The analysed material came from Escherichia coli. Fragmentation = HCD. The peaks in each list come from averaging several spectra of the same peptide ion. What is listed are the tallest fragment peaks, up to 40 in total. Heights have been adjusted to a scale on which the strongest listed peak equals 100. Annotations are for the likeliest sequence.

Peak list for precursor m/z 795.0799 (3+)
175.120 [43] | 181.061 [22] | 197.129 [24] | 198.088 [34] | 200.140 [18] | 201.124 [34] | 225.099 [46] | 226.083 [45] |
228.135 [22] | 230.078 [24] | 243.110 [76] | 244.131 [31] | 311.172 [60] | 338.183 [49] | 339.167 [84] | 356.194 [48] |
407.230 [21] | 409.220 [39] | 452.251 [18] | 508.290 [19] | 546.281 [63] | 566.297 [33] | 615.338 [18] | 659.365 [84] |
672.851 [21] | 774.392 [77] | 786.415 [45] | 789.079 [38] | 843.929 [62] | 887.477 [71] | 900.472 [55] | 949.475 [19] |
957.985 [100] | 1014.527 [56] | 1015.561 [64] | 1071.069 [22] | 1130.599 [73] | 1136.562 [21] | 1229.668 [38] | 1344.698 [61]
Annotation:
ion	m/z
y1	175.12
y2	338.18
y3	409.22
y4	546.28
y5	659.37
y6	774.39
y7	887.48
y8(2+)	508.29
y9	1130.60
y10	1229.67
y10(2+)	615.34
y11	1344.70
y11(2+)	672.85
y13(2+)	786.42
y14(2+)	843.93
y15(2+)	900.47
y16(2+)	957.99
y17(2+)	1014.53
y18(2+)	1071.07
b2	243.11
b3	356.19
y16-17(2+)	949.48
b2-18	225.10
b2-17	226.08
b3-17	339.17
b4-17	452.25
b5-18	566.30
b10-18	1136.56
p-18(3+)	789.08
int NL-28	200.14
int NL	228.14
int DN	230.08
int DK	244.13
Peptide: QNLLDIDNLDVDKLDIHAYR
P(correct): 0.99
Intensity explained: 85%; Bonds covered: 17 of 19